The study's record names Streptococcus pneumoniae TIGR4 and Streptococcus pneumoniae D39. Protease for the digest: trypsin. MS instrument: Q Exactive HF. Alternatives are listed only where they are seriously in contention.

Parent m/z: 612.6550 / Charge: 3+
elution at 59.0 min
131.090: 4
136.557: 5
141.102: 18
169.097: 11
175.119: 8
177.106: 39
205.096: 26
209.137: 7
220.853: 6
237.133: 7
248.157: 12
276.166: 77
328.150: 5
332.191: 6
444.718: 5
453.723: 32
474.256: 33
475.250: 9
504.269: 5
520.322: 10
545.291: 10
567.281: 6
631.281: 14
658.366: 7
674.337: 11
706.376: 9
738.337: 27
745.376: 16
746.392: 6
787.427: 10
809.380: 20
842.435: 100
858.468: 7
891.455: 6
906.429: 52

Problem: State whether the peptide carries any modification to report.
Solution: No, none.

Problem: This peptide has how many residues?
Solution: Length: 18 residues.

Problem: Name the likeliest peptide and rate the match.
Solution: HVLGLEGANSAELAPETK
ID confidence: secure

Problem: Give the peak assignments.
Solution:
mz,ion
209.137,a2
237.133,b2
248.157,y2
474.256,y4
520.322,b5
545.291,y5
658.366,y6
706.376,b7
787.427,y7
858.468,y8
891.455,b9

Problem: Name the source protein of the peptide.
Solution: CTP synthase (pyrG, Q97S93, Streptococcus pneumoniae), residues 395 to 412.